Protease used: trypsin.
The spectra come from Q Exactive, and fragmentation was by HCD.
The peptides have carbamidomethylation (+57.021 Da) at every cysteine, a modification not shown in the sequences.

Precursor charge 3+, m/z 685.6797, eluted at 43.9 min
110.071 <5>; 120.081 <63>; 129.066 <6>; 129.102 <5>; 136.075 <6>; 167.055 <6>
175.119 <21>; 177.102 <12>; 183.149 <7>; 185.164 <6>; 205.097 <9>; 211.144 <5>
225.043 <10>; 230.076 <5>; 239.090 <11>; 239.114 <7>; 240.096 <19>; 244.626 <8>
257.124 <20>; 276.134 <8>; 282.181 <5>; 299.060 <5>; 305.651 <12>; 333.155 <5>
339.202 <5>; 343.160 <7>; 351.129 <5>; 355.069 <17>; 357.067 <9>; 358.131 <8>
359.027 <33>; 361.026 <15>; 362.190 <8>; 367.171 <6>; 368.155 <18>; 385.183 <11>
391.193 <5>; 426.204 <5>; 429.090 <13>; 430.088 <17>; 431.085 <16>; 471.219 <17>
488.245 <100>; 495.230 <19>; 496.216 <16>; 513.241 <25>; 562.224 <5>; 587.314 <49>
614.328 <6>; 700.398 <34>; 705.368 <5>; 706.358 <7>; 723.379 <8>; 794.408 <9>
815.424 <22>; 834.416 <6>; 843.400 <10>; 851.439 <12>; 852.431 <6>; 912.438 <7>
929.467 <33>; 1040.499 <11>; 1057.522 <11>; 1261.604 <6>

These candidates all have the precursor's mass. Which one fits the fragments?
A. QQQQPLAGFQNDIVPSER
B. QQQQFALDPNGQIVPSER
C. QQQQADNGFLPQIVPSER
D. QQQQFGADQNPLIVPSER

Candidate A. Matched ions (b and y): 15 for A, 9 for B, 9 for C and 9 for D.

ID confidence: 0.99
Labelled peaks: 120.081 imm. F, 129.066 internal AG, 175.119 y1, 177.102 internal GF-CO, 183.149 internal PL-CO, 205.097 internal GF, 211.144 internal PL, 230.076 internal ND, 239.114 b2-H2O, 240.096 b2-NH3, 244.626 y4++, 257.124 b2, 276.134 internal FQ, 282.181 internal PLA, 333.155 internal GFQ, 339.202 internal QPL, 343.160 internal NDI, 367.171 b3-H2O, 368.155 b3-NH3, 385.183 b3, 391.193 y3, 471.219 y4-NH3, 488.245 y4, 495.230 b4-H2O, 496.216 b4-NH3, 513.241 b4, 587.314 y5, 614.328 internal PLAGFQ, 700.398 y6, 705.368 b6-H2O, 706.358 b6-NH3, 723.379 b6, 794.408 b7, 815.424 y7, 834.416 b8-NH3, 851.439 b8, 912.438 y8-NH3, 929.467 y8, 1040.499 y9-NH3, 1057.522 y9